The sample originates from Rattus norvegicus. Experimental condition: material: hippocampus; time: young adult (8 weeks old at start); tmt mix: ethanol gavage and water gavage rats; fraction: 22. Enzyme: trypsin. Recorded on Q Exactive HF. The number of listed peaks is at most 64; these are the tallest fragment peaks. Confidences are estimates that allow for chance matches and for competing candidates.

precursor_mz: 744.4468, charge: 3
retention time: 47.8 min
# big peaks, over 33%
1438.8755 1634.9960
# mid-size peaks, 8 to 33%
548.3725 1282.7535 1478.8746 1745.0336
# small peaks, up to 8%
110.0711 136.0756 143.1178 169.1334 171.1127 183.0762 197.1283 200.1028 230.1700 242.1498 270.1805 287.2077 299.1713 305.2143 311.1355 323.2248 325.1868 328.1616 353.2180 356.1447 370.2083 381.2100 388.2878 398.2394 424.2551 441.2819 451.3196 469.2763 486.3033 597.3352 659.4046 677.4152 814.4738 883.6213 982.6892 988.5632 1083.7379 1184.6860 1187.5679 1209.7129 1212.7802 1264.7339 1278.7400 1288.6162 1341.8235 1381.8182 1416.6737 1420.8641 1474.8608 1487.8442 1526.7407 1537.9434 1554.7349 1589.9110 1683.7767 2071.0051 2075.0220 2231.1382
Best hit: VGLQAQPVPEETVK[TMTpro]K[TMTpro] 0.99
PTMs: a TMTpro tag on K14 and a TMTpro tag on K15
Molecular formula: C88[13C]14H173N21[15N]4O29
Precursor error: +0.2 ppm
Matched intensity: 63%
Cleavages seen: 12 of 14
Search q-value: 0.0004
Interpreted peaks:
1438.8755  y(7)
1634.9960  y(9)
1745.0336  y(10)-H2O
451.3196  y(1)
1537.9434  y(8)
883.6213  y(2)
1212.7802  y(5)
1083.7379  y(4)
299.1713  int(GLQ)
169.1334  int(PV-CO)
200.1028  int(QA)
370.2083  int(GLQA)
469.2763  b(5)
242.1498  int(LQ)
1341.8235  y(6)
398.2394  b(4)
1420.8641  y(7)-H2O
988.5632  int(PEETVK[TMTpro])
982.6892  y(3)
270.1805  b(3)
328.1616  int(QAQ)
143.1178  int(GL-CO)
197.1283  int(PV)
305.2143  tag ion
597.3352  b(6)
325.1868  int(QPV)
171.1127  int(GL)
441.2819  a(5)
356.1447  int(PEE)
381.2100  b(4)-NH3